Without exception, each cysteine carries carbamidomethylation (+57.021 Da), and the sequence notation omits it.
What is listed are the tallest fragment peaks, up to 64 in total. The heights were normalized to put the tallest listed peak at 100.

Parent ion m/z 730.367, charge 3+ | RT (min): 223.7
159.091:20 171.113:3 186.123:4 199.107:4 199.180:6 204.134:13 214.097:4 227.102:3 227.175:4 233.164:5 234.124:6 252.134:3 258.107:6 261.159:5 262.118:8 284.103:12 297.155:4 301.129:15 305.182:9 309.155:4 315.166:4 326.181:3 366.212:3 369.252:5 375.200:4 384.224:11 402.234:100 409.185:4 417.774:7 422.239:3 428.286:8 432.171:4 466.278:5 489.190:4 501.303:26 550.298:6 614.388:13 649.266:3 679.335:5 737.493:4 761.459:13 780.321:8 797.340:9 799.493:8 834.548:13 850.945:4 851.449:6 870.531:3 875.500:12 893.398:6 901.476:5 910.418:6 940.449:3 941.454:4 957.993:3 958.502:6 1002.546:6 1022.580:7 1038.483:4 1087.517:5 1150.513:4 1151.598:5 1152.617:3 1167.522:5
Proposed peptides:
1. WNMGPPGGLQEFNFIVPTGK	firm
Chemical formula: C102H149N25O27S
Calculated monoisotopic mass: 2188.0775 Da
Explained intensity: 72%
From protein: Far upstream element-binding protein 1 (FUBP1, Q96AE4)
Species: Homo sapiens
Stretches of unproven order: W1-N2, P5-G8, G19-K20
Ions assigned:
* 159.091 = immonium W
* 171.113 = internal-GL
* 186.123 = y2-18
* 199.107 = internal-PT
* 204.134 = y2
* 233.164 = internal-FI-28
* 234.124 = internal-FN-28
* 252.134 = internal-GPP
* 258.107 = internal-QE
* 261.159 = internal-FI
* 262.118 = internal-FN
* 284.103 = b2-17
* 301.129 = b2
* 305.182 = y3
* 309.155 = internal-GPPG
* 375.200 = internal-NFI
* 384.224 = y4-18
* 402.234 = y4
* 409.185 = internal-FNF
* 422.239 = internal-PPGGL
* 432.171 = b3
* 489.190 = b4
* 501.303 = y5
* 550.298 = internal-PPGGLQ
* 614.388 = y6
* 761.459 = y7
* 780.321 = b8-17
* 797.340 = b8
* 850.945 = y16^2
* 851.449 = y16^2 iso1
* 875.500 = y8
* 893.398 = b9-17
* 910.418 = b9
* 1038.483 = b10
* 1151.598 = y10
* 1167.522 = b11

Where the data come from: Origin (species): Homo sapiens. Conditions of this sample: strain: LoVo. Fragmentation mode: HCD.